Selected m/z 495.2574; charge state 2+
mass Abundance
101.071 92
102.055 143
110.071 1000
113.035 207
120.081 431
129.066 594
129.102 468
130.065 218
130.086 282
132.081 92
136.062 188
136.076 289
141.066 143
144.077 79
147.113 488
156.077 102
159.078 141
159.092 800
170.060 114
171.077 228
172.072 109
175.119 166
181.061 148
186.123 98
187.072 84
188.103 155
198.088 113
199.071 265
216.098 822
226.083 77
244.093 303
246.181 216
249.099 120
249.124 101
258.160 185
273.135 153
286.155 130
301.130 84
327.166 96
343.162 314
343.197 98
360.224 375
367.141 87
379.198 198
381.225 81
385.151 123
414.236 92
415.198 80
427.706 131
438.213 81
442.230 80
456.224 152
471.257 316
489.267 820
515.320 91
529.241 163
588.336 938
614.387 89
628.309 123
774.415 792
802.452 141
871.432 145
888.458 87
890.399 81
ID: TNWVENVK
Match confidence: 0.99
Next best: none
Mods: none
Chemical formula: C44H68N12O14
Theoretical neutral mass: 988.4978 Da
Bonds covered: 7 of 7
Neutral mass: 988.500 Da
Order not shown by the fragments: none
Assignments: 147.113 y1, 246.181 y2, 360.224 y3, 489.267 y4, 588.336 y5, 774.415 y6, 888.458 y7, 216.098 b2, 129.102 y1-H2O, 130.086 y1-NH3, 343.197 y3-NH3, 471.257 y4-H2O, 286.155 y5-NH3 2+, 379.198 y6-NH3 2+, 871.432 y7-NH3, 198.088 b2-H2O, 199.071 b2-NH3, 385.151 b3-NH3, 188.103 a2, 226.083 internal EN-H2O, 244.093 internal EN, 273.135 internal NW-CO, 301.130 internal NW, 343.162 internal VEN, 415.198 internal WVE, 442.230 internal VENV, 529.241 internal NWVE, 102.055 E immonium, 159.092 W immonium

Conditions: Digestion protease: trypsin. Which fragmentation method? HCD.